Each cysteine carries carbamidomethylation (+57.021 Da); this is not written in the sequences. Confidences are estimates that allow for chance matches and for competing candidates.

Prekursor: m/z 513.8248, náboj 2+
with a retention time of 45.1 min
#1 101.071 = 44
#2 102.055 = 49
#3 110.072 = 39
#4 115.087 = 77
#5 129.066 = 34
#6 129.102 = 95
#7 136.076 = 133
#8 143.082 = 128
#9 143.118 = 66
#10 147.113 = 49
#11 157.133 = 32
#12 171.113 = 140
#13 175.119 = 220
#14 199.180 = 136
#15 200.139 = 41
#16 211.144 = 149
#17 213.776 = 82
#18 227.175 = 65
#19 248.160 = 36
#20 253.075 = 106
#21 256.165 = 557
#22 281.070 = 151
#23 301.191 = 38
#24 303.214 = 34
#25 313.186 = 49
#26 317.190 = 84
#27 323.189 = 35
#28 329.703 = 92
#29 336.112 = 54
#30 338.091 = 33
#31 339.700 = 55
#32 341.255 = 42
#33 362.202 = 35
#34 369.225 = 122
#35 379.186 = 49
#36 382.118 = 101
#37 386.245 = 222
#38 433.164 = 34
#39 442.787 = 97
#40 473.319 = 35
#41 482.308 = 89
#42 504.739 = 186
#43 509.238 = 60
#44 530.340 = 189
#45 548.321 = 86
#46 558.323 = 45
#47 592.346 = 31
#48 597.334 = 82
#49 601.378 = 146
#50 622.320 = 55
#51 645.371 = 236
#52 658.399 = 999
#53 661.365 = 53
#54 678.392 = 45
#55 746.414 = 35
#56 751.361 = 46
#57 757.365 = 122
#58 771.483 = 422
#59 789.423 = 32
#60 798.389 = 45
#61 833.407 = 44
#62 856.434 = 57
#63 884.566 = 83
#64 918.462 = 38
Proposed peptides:
* AALLGAGGLKR (0.99)
Elemental formula: C45H83N15O12
Precursor error: +0.5 ppm
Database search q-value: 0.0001
Taxon: Mus musculus
Residues whose order the peaks leave open: G8-L9
Fragment annotation: y1 at 175.119; y2 at 303.214; y4 at 473.319; y5 at 530.340; y6 at 601.378; y6++ at 301.191; y7 at 658.399; y7++ at 329.703; y8 at 771.483; y8++ at 386.245; y9 at 884.566; y9++ at 442.787; b2 at 143.082; b3 at 256.165; a2 at 115.087; int GA-CO at 101.071; int GA at 129.066; int LG-CO at 143.118; int LG at 171.113; int LL-CO at 199.180; int LL at 227.175

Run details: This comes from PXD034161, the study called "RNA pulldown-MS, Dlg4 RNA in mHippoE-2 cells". Organism: Mus musculus. Conditions of this sample: strain: mHippoE-2; material: hippocampal cell line lysate; extract: RNA pulldown, streptavidin-agarose, biotin elution. The digestion used trypsin. Instrument | Q Exactive HF.